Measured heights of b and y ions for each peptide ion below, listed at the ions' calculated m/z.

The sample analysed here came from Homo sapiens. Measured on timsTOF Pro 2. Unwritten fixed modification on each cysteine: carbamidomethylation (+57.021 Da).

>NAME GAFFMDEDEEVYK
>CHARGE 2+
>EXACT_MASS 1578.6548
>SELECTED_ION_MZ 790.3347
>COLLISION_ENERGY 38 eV
# mz, intensity, annotation
276.134, 0.900, b3+
310.176, 0.850, y2+
409.245, 0.587, y3+
423.203, 1.000, b4+
538.287, 0.663, y4+
554.243, 0.462, b5+
667.330, 0.750, y5+
782.357, 0.800, y6+
911.399, 0.950, y7+
1026.426, 0.812, y8+
1157.467, 0.562, y9+
1304.535, 0.688, y10+

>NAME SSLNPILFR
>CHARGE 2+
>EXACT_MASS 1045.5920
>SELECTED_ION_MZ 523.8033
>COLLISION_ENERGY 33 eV
# mz, intensity, annotation
322.187, 0.256, y2+
435.271, 0.189, y3+
548.355, 0.108, y4+
645.408, 1.000, y5+
759.451, 0.277, y6+
872.535, 0.090, y7+
959.567, 0.080, y8+

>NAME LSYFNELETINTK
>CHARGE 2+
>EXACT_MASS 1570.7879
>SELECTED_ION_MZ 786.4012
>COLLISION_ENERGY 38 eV
# mz, intensity, annotation
362.203, 0.322, y3+
364.187, 0.466, b3+
475.287, 0.720, y4+
511.255, 0.458, b4+
576.335, 0.669, y5+
705.378, 0.525, y6+
818.462, 1.000, y7+
947.504, 0.602, y8+
1061.547, 0.517, y9+
1208.616, 0.186, y10+
1371.679, 0.407, y11+

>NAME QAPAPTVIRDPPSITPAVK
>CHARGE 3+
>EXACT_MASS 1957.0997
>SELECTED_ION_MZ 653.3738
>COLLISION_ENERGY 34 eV
# mz, intensity, annotation
246.181, 1.000, y2+
317.218, 0.832, y3+
414.271, 0.382, y4+
515.319, 0.198, y5+
590.838, 0.450, y11++
628.403, 0.145, y6+
647.380, 0.359, y12++
665.362, 0.328, b7+
696.914, 0.977, y13++
715.435, 0.603, y7+
747.438, 0.466, y14++
795.964, 0.427, y15++
812.488, 0.504, y8+
821.452, 0.244, b16++
831.483, 0.496, y16++
880.009, 0.977, y17++
909.540, 0.427, y9+
1024.567, 0.290, y10+

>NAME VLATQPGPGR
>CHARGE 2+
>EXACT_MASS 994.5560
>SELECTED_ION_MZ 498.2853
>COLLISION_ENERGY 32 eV
# mz, intensity, annotation
329.193, 0.698, y3+
386.215, 1.000, y4+
483.267, 0.970, y5+
611.326, 0.574, y6+
712.374, 0.568, y7+
783.411, 0.604, y8+
896.495, 0.503, y9+

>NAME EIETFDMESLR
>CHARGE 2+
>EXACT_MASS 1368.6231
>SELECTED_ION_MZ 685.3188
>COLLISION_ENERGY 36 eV
# mz, intensity, annotation
243.134, 1.000, b2+
372.177, 0.684, b3+
473.224, 0.610, b4+
620.293, 0.095, b5+
635.318, 0.884, y5+
750.345, 0.610, y6+
897.413, 0.600, y7+
995.403, 0.147, b8+
998.461, 0.463, y8+
1127.504, 0.474, y9+

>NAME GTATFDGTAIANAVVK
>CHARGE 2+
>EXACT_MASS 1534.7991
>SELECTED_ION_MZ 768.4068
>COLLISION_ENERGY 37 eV
# mz, intensity, annotation
230.114, 0.085, b3+
331.161, 1.000, b4+
416.287, 0.660, y4+
530.330, 0.462, y5+
601.367, 0.396, y6+
714.451, 0.519, y7+
751.326, 0.462, b8+
785.488, 0.472, y8+
822.363, 0.283, b9+
886.536, 0.519, y9+
943.557, 0.736, y10+
1058.584, 0.208, y11+
1205.652, 0.613, y12+
1306.700, 0.500, y13+
1377.737, 0.085, y14+